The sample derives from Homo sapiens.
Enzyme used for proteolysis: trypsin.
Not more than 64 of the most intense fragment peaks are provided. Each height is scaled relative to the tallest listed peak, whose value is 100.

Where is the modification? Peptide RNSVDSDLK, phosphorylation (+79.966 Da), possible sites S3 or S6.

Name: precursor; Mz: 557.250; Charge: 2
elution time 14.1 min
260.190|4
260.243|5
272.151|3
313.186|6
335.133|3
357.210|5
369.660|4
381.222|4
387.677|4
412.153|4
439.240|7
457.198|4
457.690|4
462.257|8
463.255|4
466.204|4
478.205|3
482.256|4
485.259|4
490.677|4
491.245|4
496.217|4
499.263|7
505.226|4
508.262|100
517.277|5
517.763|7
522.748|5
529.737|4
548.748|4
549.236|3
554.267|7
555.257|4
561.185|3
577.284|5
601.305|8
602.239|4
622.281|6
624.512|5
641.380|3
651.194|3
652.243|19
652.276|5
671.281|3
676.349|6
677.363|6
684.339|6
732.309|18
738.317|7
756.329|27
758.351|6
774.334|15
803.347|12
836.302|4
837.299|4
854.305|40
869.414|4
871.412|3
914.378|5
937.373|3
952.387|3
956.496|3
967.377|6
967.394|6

On the basis of y4 at 462.257, b5 at 652.243 and y6 at 676.349, the site that fits is S3, not S6. It sits on S3: RNS[+79.9663]VDSDLK.

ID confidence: 99%
Fragment matches: [(462.257, "y4"), (577.284, "y5"), (676.349, "y6"), (652.243, "b5"), (854.305, "b7"), (967.394, "b8"), (357.210, "y3-H2O"), (439.240, "b4-H3PO4"), (554.267, "b5-H3PO4"), (756.329, "b7-H3PO4"), (836.302, "b7-H2O"), (869.414, "b8-H3PO4"), (508.262, "parent-H3PO4^2+"), (548.748, "parent-NH3^2+"), (837.299, "b7-H2O iso1")]